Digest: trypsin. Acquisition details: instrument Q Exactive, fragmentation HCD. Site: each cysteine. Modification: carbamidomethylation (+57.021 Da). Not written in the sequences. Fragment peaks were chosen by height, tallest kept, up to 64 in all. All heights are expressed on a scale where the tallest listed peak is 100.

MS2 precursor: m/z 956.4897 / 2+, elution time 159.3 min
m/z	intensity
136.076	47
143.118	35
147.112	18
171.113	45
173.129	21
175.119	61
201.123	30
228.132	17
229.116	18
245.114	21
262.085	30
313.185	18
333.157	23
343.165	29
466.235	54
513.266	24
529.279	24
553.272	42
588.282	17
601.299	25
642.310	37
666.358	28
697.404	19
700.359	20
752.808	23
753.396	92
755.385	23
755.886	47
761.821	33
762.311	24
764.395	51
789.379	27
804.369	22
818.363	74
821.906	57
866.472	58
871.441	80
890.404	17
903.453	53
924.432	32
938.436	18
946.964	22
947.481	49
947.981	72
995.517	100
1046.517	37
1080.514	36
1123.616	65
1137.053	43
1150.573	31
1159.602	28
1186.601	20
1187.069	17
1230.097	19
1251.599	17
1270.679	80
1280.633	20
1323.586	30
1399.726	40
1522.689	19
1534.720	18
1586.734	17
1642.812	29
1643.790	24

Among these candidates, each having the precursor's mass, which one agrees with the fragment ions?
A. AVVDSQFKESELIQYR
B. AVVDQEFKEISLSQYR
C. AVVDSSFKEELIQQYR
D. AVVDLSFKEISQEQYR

Pick B, AVVDQEFKEISLSQYR.

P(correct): 99%
Peaks accounted for: y(8) at 995.52, y(6) at 753.40, y(14)++ at 871.44, y(10) at 1270.68, p-NH3++ at 947.98, y(9) at 1123.62, y(1) at 175.12, y(7) at 866.47, y(13)++ at 821.91, y(3) at 466.24, y(12)++ at 764.40, p-H2O++ at 947.48, imm Y at 136.08, y(12)-NH3++ at 755.89, b(2) at 171.11, y(4) at 553.27, y(11) at 1399.73, b(6) at 642.31, b(9) at 1046.52, a(2) at 143.12, int. IS at 201.12, y(13) at 1642.81, y(5) at 666.36, b(10) at 1159.60, b(7) at 789.38, b(5) at 513.27, y(12)-H2O++ at 755.39, int. IS-CO at 173.13, y(11)++ at 700.36